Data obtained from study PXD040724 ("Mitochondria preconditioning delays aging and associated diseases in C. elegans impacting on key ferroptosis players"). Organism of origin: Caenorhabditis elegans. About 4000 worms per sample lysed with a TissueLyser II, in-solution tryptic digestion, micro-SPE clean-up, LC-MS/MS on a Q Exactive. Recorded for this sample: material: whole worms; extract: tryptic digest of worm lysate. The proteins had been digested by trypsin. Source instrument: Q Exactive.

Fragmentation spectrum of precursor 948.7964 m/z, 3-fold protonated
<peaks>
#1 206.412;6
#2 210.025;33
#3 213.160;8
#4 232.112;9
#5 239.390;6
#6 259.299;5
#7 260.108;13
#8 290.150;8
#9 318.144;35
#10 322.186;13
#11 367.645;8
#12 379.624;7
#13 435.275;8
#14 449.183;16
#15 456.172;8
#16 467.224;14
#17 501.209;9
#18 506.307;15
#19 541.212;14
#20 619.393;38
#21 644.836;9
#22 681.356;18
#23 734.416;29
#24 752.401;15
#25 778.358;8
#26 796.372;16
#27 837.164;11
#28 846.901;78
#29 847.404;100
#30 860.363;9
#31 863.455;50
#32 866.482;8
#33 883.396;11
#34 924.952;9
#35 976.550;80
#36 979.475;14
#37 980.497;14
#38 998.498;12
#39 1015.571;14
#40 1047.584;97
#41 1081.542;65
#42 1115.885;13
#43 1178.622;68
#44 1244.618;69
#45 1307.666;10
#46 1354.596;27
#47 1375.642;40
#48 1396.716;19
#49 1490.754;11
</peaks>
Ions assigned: 322.186 y2 | 435.275 y3 | 506.307 y4 | 619.393 y5 | 734.416 y6 | 863.455 y7 | 976.550 y8 | 1047.584 y9 | 1178.622 y10 | 1490.754 y13 | 924.952 y17++ | 260.108 b2 | 541.212 b5 | 796.372 b8 | 883.396 b9 | 1354.596 b14 | 644.836 y11-H2O++ | 778.358 b8-H2O | 232.112 a2
Best hit: C[+57.0215]VGSHVGVSIGEDGPSQMALEDLAIFR
Reliability: 0.99
Also possible: none
Molecular formula: C121H194N34O41S2 | Calculated monoisotopic mass: 2843.3582 Da | Precursor error: +3.2 ppm | Intensity explained: 44% | Backbone bonds with an ion: 15 of 26 | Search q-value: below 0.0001 | Organism: Caenorhabditis elegans | Precursor neutral mass: 2843.367 Da | Order taken from the database: C1-V2, G3-H5, V6-V8, G11-G14, P15-Q17, F26-R27